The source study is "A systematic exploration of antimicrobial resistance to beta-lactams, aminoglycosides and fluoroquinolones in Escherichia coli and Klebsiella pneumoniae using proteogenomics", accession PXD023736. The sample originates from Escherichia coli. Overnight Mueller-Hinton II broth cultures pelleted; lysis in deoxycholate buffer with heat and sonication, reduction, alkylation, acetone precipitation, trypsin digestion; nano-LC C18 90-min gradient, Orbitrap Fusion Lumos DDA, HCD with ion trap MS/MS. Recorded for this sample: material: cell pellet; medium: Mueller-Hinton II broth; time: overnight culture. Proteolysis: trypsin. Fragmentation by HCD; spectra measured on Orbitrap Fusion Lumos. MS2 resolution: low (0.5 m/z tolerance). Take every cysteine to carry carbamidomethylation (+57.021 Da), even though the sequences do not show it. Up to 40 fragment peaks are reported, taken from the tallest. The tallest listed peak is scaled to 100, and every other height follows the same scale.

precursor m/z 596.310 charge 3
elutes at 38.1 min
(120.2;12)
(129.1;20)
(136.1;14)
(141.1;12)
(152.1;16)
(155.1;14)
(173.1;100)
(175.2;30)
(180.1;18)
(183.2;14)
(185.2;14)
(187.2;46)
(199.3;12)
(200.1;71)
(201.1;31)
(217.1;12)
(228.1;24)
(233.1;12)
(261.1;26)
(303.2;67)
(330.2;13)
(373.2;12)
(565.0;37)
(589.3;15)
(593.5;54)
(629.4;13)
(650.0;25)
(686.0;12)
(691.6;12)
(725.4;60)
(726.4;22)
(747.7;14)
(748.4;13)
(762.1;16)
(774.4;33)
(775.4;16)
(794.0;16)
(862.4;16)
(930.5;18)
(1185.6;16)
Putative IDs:
* SLSELFM[Oxidation]THPPLDKR (0.99)
Molecular formula: C79H127N21O24S | Matched intensity: 37% | Cleavages seen: 7 of 14 | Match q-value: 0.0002 | Species: Escherichia coli | Precursor neutral mass: 1785.908 Da | Stretches of unproven order: S1-L2, S3-E4, F6-T8, P10-D13
Ion assignments: 120.2 (immonium F) | 152.1 (y2^2) | 173.1 (a2) | 175.2 (y1) | 303.2 (y2) | 629.4 (y10^2) | 686.0 (y11^2) | 725.4 (y6) | 726.4 (y6 M+1) | 794.0 (y13^2) | 862.4 (y7)